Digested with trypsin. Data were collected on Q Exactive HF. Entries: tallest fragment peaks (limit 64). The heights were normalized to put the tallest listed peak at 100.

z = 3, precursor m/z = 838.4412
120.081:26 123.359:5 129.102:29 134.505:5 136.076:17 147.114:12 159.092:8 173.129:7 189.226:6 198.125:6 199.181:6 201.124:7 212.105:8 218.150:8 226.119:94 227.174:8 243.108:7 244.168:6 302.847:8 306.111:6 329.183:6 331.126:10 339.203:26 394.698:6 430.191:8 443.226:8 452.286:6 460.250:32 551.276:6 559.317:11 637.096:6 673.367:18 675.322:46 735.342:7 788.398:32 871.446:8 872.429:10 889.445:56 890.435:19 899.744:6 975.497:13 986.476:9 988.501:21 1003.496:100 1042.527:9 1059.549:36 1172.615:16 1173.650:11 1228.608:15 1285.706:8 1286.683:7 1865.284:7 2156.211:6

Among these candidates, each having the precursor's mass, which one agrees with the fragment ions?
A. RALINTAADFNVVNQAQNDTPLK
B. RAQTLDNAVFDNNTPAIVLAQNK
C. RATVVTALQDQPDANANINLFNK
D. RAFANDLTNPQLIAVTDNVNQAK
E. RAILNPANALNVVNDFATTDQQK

(D)

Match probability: 99%
Fragment ions: 1003.496 = b9; 226.119 = PQ internal; 889.445 = b8; 675.322 = b6; 1059.549 = y10; 460.250 = y4; 788.398 = b7; 129.102 = y1-H2O; 120.081 = imm(F); 339.203 = PQL internal; 988.501 = y9; 673.367 = y6; 1172.615 = y11; 1228.608 = b11; 975.497 = a9; 147.114 = y1; 559.317 = y5; 872.429 = b8-NH3; 331.126 = TDN internal; 986.476 = b9-NH3; 1042.527 = y10-NH3; 871.446 = b8-H2O; 430.191 = VTDN internal; 1285.706 = y12; 212.105 = NP internal; 227.174 = LI internal; 443.226 = y4-NH3; 218.150 = y2; 201.124 = y2-NH3; 243.108 = NQ internal; 199.181 = LI-CO internal; 329.183 = y3-NH3; 198.125 = PQ-CO internal; 394.698 = y7++; 452.286 = PQLI internal